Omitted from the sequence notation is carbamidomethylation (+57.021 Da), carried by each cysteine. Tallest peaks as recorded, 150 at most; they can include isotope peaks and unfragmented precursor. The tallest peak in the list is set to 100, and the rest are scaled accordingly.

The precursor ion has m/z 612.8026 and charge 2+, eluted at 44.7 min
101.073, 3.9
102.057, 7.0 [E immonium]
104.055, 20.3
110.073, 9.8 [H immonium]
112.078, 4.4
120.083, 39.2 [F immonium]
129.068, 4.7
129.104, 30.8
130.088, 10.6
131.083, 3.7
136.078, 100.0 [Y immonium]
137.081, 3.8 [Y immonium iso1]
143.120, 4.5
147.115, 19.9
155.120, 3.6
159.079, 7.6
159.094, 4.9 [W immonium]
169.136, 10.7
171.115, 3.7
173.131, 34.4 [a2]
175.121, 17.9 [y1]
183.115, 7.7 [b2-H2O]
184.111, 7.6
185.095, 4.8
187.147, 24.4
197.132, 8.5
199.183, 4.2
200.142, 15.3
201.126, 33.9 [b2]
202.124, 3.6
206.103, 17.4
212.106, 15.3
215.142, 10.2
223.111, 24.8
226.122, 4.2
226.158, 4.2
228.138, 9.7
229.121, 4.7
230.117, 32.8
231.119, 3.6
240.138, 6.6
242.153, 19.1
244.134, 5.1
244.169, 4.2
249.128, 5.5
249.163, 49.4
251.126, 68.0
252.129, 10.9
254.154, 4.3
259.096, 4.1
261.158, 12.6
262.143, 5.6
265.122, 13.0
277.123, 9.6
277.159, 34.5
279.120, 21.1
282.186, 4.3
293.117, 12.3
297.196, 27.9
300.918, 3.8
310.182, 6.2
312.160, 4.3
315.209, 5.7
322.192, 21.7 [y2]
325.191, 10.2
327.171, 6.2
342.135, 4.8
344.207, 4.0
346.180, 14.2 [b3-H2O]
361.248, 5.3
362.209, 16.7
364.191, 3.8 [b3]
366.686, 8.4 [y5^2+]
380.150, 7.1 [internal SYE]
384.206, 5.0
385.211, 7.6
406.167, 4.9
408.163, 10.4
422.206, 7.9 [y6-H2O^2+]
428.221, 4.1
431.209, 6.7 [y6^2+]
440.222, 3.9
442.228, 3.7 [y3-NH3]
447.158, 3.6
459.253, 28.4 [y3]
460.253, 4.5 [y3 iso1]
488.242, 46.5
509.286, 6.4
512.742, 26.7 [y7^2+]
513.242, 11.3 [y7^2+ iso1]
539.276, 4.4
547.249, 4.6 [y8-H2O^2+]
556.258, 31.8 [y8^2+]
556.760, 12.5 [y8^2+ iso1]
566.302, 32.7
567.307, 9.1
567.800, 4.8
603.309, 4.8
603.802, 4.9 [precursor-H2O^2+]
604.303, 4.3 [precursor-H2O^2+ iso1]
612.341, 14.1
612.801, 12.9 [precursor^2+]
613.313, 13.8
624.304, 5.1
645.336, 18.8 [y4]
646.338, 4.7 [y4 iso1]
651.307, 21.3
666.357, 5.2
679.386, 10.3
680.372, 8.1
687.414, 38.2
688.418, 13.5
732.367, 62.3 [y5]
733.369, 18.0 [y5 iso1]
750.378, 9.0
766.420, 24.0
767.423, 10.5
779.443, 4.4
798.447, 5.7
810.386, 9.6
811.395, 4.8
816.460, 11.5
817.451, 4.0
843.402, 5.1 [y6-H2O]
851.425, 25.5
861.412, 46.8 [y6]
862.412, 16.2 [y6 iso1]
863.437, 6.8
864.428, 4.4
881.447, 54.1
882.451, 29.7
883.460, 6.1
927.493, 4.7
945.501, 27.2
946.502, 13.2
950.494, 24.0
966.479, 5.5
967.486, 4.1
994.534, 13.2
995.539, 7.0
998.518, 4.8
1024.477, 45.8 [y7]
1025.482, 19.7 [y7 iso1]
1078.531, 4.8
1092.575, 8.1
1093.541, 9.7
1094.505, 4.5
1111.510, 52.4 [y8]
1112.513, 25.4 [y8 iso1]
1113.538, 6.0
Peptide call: ISYESWHFR
Certainty: 99%
Elemental formula: C58H77N15O15
Theoretical neutral mass: 1223.5724 Da
Error: +14.9 ppm
Matched intensity: 37%
Order not fixed by the main ion series: none
Looks chimeric with: AGTIDSLGFTNK [z=2] - 129.07 (b2), 147.12 (y1), 230.12 (b3), 261.16 (y2), 362.21 (y3), 566.30 (y5), 679.39 (y6), 766.42 (y7), 881.45 (y8), 994.53 (y9)

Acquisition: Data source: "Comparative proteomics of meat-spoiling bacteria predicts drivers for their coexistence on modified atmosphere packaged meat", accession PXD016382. The sample: material: bacterial cells; medium: meat simulation medium; time: exponential growth phase. The peptides result from digestion with trypsin. Tandem mass spectra were obtained on Q Exactive HF-X by means of HCD fragmentation.